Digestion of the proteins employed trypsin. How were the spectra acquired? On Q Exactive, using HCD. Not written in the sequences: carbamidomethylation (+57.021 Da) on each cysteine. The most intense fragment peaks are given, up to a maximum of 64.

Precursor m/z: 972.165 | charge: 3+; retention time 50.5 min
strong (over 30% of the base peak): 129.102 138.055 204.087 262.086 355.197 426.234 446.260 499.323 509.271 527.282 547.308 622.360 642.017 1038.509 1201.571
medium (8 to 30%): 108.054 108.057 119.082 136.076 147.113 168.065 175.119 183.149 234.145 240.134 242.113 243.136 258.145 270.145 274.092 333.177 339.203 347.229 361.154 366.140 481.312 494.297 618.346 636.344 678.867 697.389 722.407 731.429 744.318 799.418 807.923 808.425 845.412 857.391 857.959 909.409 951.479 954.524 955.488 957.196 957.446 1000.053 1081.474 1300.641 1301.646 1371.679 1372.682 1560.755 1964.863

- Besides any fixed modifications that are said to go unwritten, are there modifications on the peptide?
  Yes, report oxidation on M8.

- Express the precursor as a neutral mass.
  2913.473 Da, calculated as (m/z − 1.00728) × 3.

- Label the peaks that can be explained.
  y1	147.113
y2	234.145
y3	347.229
y4	494.297
y6	722.407
y8	951.479
y9	1038.509
y10	1201.571
y11	1300.641
y12	1371.679
b2	258.145
b4	499.323
b14 2+	807.923
y1-H2O	129.102
y17-NH3 2+	957.446
b2-H2O	240.134
b4-H2O	481.312
int(PLQ)	339.203
int(PLQM[+15.9949]EE)	744.318
imm(Y)	136.076
b14 2+ isotope	808.425
y11 isotope	1301.646
y12 isotope	1372.682

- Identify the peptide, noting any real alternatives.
  1. KEKIPLQM[+15.9949]EELSTAVYSNDDLFISK - 0.99